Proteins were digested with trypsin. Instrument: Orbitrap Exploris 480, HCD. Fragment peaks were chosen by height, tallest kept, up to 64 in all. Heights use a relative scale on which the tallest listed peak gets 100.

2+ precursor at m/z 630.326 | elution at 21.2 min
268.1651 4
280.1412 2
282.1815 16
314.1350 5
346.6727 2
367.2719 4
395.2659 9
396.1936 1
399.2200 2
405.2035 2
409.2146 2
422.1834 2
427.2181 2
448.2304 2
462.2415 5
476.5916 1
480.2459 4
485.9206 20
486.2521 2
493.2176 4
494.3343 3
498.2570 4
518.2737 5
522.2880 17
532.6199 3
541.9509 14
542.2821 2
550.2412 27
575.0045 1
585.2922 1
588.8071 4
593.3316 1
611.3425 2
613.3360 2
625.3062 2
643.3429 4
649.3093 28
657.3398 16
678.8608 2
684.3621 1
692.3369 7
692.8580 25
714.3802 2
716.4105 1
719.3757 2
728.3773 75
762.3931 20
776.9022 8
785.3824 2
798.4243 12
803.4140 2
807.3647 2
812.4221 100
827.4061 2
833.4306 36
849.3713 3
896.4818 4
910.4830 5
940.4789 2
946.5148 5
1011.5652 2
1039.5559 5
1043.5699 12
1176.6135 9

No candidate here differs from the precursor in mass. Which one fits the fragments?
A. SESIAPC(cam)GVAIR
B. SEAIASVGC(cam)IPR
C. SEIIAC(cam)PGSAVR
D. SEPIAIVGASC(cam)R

Best fit: D

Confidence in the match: confident, 99%
Assigned peaks: 422.18 [y3] | 493.22 [y4] | 550.24 [y5] | 649.31 [y6] | 762.39 [y7] | 833.43 [y8] | 946.51 [y9] | 1043.57 [y10] | 522.29 [y10^2+] | 314.14 [b3] | 427.22 [b4] | 498.26 [b5] | 611.34 [b6] | 480.25 [b5-H2O] | 593.33 [b6-H2O] | 282.18 [int PIA] | 395.27 [int PIAI] | 494.33 [int PIAIV]